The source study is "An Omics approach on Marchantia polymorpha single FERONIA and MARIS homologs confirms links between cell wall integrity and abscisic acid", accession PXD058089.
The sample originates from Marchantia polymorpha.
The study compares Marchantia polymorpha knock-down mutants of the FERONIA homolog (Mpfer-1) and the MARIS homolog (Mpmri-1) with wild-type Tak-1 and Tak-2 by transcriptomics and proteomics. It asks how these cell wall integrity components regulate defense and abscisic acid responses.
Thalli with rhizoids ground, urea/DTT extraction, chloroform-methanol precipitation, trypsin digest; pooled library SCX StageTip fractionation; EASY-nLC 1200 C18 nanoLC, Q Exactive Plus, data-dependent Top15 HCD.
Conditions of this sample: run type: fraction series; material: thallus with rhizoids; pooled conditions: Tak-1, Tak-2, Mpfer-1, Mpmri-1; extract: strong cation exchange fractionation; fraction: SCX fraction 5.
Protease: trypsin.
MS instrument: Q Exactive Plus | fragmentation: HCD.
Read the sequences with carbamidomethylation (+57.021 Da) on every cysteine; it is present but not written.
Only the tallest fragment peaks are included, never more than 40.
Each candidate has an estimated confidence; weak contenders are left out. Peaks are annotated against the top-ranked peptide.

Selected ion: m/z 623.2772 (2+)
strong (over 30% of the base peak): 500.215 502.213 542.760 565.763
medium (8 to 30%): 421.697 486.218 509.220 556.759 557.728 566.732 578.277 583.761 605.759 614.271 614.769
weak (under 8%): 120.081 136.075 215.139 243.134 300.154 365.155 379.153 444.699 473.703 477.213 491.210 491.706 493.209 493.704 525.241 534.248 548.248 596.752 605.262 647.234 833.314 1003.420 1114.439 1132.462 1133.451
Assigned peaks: y5 647.234; y6 +W 833.314; y8 +GI 1003.420; y9 +E 1132.462; b2 +IE 243.134; b3 +G 300.154; a2 215.139; p-H2O^2 614.271; p-NH3^2 614.769; Imm-Y 136.075
Likeliest peptide: IEGIWYAQLD with a calcium ion in place of two protons (+37.947 Da); the site is not settled (favoured)
Observed mass: 1244.540 Da